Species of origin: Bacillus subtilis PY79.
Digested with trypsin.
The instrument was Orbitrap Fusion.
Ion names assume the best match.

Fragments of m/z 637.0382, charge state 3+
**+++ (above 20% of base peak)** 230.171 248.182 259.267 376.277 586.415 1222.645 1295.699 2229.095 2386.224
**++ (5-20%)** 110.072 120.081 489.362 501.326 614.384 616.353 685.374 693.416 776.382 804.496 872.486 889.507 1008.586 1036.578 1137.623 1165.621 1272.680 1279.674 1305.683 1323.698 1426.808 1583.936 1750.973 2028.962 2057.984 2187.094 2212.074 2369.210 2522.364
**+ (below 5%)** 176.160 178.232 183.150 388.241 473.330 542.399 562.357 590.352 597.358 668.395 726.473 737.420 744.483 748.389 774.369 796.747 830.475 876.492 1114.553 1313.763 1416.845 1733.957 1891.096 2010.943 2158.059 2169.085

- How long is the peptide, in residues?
  13 residues in total.

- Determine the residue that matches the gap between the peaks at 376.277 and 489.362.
  Subtraction gives 113.085, which matches the residue mass of leucine or isoleucine (L/I) (113.084).

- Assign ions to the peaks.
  [(120.081, "immonium F"), (230.171, "cleaved tag"), (376.277, "y1"), (489.362, "y2"), (586.415, "y3"), (597.358, "b3-17"), (614.384, "b3"), (668.395, "b4-17"), (726.473, "y5-18"), (744.483, "y5"), (872.486, "b6-17"), (889.507, "b6"), (1008.586, "a7"), (1036.578, "b7"), (1137.623, "a8"), (1165.621, "b8"), (1222.645, "b9"), (1295.699, "a10"), (1305.683, "b10-18"), (1323.698, "b10")]

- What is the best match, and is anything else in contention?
  [TMT6plex]-IRDAFGFEGTPIK[TMT6plex]
Chance of being right: 0.99
Lower-ranked matches: nothing close

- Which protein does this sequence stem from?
  GTPase Der (der, P50743), residues 417 to 429.

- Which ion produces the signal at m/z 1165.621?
  At m/z 1165.621 the ion is b8, which denotes the first 8 residues (IRDAFGFE), charge 1+.

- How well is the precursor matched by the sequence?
  The error is +2.8 ppm relative to the theoretical m/z of 637.0364.